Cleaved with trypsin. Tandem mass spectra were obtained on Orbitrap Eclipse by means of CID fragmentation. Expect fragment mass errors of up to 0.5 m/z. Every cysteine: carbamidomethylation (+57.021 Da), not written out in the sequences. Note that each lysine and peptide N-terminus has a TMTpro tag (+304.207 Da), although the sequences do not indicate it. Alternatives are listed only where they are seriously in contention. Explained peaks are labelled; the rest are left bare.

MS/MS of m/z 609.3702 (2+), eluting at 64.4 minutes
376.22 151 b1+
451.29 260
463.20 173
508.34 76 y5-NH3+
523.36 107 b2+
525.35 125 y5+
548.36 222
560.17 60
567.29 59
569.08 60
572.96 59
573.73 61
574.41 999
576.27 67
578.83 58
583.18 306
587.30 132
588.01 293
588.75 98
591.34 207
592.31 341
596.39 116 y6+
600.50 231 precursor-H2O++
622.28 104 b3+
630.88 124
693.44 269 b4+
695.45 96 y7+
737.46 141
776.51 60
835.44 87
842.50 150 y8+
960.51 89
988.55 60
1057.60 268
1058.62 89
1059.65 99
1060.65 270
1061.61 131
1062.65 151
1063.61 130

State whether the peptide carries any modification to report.
No, none.

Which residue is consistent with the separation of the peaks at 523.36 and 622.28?
Peak-to-peak difference 98.92; matches valine (V), residue mass 99.07.

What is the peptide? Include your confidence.
  AFVAPPVGR: 99%

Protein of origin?
Uncharacterized protein (KY5_3378c, A0A291QA49), residues 96 to 104.

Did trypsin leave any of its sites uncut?
Count: 0.

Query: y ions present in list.
y5, y6, y7 and y8.